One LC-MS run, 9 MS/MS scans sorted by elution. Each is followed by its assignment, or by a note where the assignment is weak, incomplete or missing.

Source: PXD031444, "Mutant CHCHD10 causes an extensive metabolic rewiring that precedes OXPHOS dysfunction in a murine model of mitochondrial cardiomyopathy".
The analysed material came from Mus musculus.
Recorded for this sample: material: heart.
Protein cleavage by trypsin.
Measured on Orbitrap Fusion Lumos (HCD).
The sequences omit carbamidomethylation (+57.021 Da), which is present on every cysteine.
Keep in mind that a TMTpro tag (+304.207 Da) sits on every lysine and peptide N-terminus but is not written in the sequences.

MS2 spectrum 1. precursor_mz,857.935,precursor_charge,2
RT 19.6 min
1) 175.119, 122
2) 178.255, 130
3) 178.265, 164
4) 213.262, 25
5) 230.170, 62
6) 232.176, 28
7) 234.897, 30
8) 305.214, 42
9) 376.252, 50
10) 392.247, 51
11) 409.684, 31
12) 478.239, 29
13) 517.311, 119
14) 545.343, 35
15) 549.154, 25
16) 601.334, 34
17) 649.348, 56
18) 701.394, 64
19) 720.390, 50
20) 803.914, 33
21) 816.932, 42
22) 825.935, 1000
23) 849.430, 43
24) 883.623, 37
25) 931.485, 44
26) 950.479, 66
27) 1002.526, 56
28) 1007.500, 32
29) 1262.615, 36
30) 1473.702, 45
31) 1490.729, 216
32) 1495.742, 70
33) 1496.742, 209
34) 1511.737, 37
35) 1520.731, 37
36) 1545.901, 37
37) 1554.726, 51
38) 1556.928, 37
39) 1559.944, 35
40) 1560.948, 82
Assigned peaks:
175.119  y1 +R
392.247  b1 +S
649.348  b3 +QE
720.390  b4 +A
950.479  b6 +TE
1007.500  b7 +G
701.394  y7-CH4SO
931.485  y9-CH4SO
1002.526  y10-CH4SO
1262.615  b10-CH4SO
825.935  parent-CH4SO++
849.430  parent-NH3++
305.214  whole tag
Ranking:
1. SQEATEGTM[Oxidation]ATLR - 90%

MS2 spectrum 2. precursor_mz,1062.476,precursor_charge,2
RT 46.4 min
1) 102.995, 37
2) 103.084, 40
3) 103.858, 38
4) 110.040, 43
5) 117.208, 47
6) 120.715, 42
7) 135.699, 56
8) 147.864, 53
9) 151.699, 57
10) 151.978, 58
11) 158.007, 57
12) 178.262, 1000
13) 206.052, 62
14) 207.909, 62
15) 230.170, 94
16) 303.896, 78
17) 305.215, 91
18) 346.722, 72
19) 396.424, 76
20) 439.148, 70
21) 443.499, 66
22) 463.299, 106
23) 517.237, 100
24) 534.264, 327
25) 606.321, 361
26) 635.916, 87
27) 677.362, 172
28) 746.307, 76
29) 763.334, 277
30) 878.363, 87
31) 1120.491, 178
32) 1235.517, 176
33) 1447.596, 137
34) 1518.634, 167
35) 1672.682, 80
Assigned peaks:
534.264  y5
763.334  y7 +ND
878.363  y8 +D
1120.491  y10 +EL
1235.517  y11 +D
1447.596  y13 +PD
1518.634  y14 +A
606.321  b2 +WD
677.362  b3 +A
517.237  y5-NH3
746.307  y7-NH3
463.299  a1
305.215  whole tag
Ranking:
1. WDAPDDELDNDNSSAR - 90%

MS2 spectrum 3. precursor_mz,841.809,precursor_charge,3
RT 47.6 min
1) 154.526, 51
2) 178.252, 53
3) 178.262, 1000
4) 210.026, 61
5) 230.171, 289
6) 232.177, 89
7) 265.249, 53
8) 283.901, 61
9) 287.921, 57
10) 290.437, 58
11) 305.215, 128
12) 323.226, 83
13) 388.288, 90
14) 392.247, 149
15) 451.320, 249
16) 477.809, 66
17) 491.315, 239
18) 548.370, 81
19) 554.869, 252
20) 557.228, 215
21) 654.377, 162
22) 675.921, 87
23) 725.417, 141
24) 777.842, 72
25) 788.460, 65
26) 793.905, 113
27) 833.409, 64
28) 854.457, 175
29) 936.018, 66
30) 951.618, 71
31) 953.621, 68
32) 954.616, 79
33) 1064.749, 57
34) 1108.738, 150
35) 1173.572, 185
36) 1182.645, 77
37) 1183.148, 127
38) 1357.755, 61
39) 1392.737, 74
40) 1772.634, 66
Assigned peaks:
451.320  y1 +K
1108.738  y4 +PQK
554.869  y4++
675.921  y7++ +GAN
392.247  b1 +S
491.315  b2 +V
654.377  b3 +Y
725.417  b4 +A
854.457  b5 +E
1173.572  b8 +GFD
305.215  whole tag
Ranking:
1. SVYAEGFDGANPQKK - 99%

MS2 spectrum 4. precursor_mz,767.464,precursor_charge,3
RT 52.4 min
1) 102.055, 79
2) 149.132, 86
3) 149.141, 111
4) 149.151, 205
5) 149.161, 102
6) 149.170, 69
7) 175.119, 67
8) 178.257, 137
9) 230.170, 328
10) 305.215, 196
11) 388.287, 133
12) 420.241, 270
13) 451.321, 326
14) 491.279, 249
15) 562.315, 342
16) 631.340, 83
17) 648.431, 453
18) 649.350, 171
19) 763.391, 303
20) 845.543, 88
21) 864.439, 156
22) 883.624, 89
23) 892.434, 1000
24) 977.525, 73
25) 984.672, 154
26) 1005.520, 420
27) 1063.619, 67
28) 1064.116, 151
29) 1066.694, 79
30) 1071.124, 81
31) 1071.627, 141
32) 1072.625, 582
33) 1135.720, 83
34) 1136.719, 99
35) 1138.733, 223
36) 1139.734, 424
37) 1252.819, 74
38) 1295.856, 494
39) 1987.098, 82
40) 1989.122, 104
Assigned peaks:
451.321  y1 +K
883.624  y2 +K
984.672  y3 +T
1295.856  y6 +PTL
648.431  y6++
420.241  b1 +D
491.279  b2 +A
562.315  b3 +A
649.350  b4 +S
763.391  b5 +N
892.434  b6 +E
1005.520  b7 +I
631.340  b4-H2O
864.439  a6
977.525  a7
845.543  int PTLTK
102.055  Imm-E
305.215  whole tag
Ranking:
1. DAASNEIPTLTKK - 99%

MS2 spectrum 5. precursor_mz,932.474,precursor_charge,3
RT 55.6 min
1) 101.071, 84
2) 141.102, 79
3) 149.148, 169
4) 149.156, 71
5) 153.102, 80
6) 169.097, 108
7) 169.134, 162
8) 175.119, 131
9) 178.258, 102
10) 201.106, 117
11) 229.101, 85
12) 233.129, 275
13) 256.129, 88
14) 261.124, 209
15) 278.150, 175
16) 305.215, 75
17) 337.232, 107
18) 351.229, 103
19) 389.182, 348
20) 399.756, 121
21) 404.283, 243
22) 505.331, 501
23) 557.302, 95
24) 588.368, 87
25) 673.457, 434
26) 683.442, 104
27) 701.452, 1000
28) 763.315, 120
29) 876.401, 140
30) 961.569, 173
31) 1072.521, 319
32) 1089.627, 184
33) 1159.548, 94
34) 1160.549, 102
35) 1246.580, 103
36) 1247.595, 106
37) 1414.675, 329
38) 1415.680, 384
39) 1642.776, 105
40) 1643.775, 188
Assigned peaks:
175.119  y1 +R
763.315  y7
876.401  y8 +I
1072.521  y10 +PV
1159.548  y11 +S
1246.580  y12 +S
1414.675  y14 +PA
1642.776  y16 +PM
404.283  b1 +V
588.368  b3-CH4SO
701.452  b4-CH4SO
961.569  b6-CH4SO
1089.627  b7-CH4SO
256.129  int PAS
389.182  int PYQ
101.071  Imm-Q
305.215  whole tag
1160.549  y11 13C
1415.680  y14 13C
1643.775  y16 13C
Ranking:
1. VM[Oxidation]TIPYQPMPASSPVICAGGQDR - 80%
2. VMTIPYQPM[Oxidation]PASSPVICAGGQDR - 10%

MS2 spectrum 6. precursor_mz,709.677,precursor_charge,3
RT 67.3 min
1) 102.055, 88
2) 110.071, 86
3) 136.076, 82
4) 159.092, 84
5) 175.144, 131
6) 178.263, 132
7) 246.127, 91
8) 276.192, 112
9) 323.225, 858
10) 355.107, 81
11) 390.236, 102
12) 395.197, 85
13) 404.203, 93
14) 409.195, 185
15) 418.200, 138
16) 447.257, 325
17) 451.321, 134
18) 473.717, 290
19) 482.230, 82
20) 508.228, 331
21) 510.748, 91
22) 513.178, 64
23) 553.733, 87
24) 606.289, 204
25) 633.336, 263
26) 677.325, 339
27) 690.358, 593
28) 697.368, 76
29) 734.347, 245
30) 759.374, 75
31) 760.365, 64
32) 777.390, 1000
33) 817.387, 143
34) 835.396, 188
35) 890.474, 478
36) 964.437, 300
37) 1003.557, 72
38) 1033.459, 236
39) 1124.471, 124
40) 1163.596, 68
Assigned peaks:
697.368  b4
510.748  b7++ +HAD
110.071  Imm-H
Ranking:
1. FGGMHADVNPFQTMDR - 60%
2. anything else - 40%

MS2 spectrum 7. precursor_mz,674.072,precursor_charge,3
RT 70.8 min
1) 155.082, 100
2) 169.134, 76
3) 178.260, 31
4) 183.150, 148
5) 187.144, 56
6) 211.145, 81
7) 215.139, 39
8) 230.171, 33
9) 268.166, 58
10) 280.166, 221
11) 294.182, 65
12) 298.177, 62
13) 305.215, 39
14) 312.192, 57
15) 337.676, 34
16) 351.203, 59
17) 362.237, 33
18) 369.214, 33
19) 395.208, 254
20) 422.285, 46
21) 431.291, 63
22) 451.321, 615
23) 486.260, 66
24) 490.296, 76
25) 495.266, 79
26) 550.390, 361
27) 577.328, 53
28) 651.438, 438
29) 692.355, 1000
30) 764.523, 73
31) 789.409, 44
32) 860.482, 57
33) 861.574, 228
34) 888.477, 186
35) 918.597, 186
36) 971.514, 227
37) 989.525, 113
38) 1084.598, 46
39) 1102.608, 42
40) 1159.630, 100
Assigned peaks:
451.321  y1 +K
550.390  y2 +V
651.438  y3 +T
764.523  y4 +L
861.574  y5 +P
431.291  y5++
918.597  y6 +G
362.237  b1 +G
490.296  b2 +Q
577.328  b3 +S
692.355  b4 +D
789.409  b5 +P
888.477  b6 +V
989.525  b7 +T
1102.608  b8 +I
1159.630  b9 +G
422.285  y5-H2O++
971.514  b7-H2O
1084.598  b8-H2O
860.482  a6
155.082  int GP
183.150  int PL-CO
187.144  int TI-CO
211.145  int PL
215.139  int TI
268.166  int IGP
280.166  int PVT-H2O
294.182  int PLT-H2O
298.177  int PVT
312.192  int PLT
369.214  int TIGP
305.215  whole tag
Ranking:
1. GQSDPVTIGPLTVK - 99%

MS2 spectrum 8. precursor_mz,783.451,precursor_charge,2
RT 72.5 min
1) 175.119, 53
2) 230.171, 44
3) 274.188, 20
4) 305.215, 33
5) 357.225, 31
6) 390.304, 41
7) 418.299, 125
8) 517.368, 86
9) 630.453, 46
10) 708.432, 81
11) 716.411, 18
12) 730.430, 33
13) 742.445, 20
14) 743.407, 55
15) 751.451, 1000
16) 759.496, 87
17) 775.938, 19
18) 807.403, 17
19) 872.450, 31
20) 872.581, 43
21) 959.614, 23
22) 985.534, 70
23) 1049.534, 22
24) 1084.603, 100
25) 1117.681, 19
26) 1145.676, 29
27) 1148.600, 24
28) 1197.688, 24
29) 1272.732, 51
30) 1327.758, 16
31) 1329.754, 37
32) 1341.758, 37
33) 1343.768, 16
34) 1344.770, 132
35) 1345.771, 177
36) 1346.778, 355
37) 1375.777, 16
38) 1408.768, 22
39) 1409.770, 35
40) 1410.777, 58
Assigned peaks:
175.119  y1 +R
274.188  y2 +V
807.403  y7
1049.534  y9 +LE
1148.600  y10 +V
418.299  b1 +L
517.368  b2 +V
630.453  b3 +L
759.496  b4 +E
872.581  b5 +L
959.614  b6 +S
1145.676  b8 +GE
357.225  y3-CH4SO
743.407  y7-CH4SO
872.450  y8-CH4SO
985.534  y9-CH4SO
1084.603  y10-CH4SO
390.304  a1
1117.681  a8
751.451  parent-CH4SO++
305.215  whole tag
Ranking:
1. LVLELSGEM[Oxidation]VR - 99%

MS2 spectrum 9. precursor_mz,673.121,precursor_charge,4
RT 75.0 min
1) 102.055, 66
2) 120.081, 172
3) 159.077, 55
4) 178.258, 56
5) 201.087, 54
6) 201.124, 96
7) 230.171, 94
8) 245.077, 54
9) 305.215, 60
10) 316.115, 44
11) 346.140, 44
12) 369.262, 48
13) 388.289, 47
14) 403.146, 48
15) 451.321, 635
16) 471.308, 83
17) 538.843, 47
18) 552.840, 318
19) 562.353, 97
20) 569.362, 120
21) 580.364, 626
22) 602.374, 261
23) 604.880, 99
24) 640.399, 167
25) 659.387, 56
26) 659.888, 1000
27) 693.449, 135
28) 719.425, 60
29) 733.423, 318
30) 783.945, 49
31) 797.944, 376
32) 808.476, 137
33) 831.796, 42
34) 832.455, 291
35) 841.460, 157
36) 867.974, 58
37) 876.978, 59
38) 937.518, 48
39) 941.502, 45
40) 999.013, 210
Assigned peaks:
451.321  y1 +K
580.364  y2 +E
693.449  y3 +L
808.476  y4 +D
937.518  y5 +E
369.262  b1++ +K
471.308  b3++ +FG
552.840  b4++ +Y
602.374  b5++ +V
659.888  b6++ +D
733.423  b7++ +F
797.944  b8++ +E
841.460  b9++ +S
876.978  b10++ +A
941.502  b11++ +E
999.013  b12++ +D
562.353  y2-H2O
832.455  b9-H2O++
867.974  b10-H2O++
159.077  int SA
201.087  int AE
245.077  int ED
316.115  int AED
403.146  int SAED
102.055  Imm-E
120.081  Imm-F
305.215  whole tag
Ranking:
1. KFGYVDFESAEDLEK - 99%